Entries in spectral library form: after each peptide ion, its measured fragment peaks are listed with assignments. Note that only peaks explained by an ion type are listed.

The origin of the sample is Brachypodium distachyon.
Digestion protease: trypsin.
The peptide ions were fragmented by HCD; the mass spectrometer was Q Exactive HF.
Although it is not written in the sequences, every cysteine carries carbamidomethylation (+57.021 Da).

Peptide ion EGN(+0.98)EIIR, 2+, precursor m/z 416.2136
158.092	7	y1-NH3
159.077	6	a2
169.061	27	b2-H2O
173.056	6	internal GN(+0.98)
175.119	89	y1
187.071	4	b2
217.082	11	internal N(+0.98)E-CO
245.077	32	internal N(+0.98)E
271.176	8	y2-NH3
284.088	29	b3-H2O
288.203	100	y2
302.098	4	b3
401.287	59	y3
413.130	19	b4-H2O
512.319	23	y4-H2O
530.330	21	y4
645.355	13	y5
702.376	12	y6
Estimated confidence: near certain

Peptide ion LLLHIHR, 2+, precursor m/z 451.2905
110.072	44	immonium H
112.087	2	immonium R-NH3
157.108	2	y1-H2O
158.092	3	y1-NH3
175.119	64	y1
199.180	100	a2
223.155	16	internal LH-CO
227.175	63	b2
251.150	33	internal LH
281.664	49	y4^2
294.165	3	y2-H2O
295.151	9	y2-NH3
312.178	36	y2
338.206	26	y5^2
340.257	1	b3
364.235	12	b6^2
388.208	2	internal HIH
394.749	14	y6^2
408.235	4	y3-NH3
425.262	72	y3
449.321	8	a4
477.318	12	b4
501.293	3	internal LHIH
545.295	5	y4-NH3
562.321	87	y4
562.403	2	a5
590.402	4	b5
658.381	5	y5-NH3
675.405	71	y5
727.455	2	b6
788.491	10	y6
Estimated confidence: near certain